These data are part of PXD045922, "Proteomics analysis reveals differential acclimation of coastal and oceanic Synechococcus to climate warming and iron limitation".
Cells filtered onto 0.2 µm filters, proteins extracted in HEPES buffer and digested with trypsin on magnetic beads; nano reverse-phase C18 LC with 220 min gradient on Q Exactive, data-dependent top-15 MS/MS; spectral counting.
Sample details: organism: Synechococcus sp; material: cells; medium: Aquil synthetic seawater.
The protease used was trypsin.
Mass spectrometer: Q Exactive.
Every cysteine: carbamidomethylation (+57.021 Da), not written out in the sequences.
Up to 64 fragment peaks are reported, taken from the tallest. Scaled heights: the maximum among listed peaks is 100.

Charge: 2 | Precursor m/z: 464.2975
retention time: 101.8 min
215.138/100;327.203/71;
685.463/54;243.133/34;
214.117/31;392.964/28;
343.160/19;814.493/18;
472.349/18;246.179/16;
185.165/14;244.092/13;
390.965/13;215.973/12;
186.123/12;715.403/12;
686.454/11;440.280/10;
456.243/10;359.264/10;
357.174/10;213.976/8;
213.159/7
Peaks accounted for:
246.18,y2 +VK
359.26,y3 +L
472.35,y4 +L
685.46,y6 +NV
814.49,y7 +E
243.13,b2 +LE
357.17,b3 +N
456.24,b4 +V
215.14,a2
185.17,internal VL-CO
186.12,internal NV-CO
213.16,internal VL
214.12,internal NV
244.09,internal EN
327.20,internal NVL
343.16,internal ENV
Possible peptides:
1) LENVLLVK (confidence 99%)
Elemental formula: C43H78N10O12; Theoretical neutral mass: 926.5801 Da; Precursor mass error: +0.4 ppm; Share of listed intensity explained: 82%; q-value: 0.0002; Observed mass: 926.580 Da; Order not fixed by the main ion series: V7-K8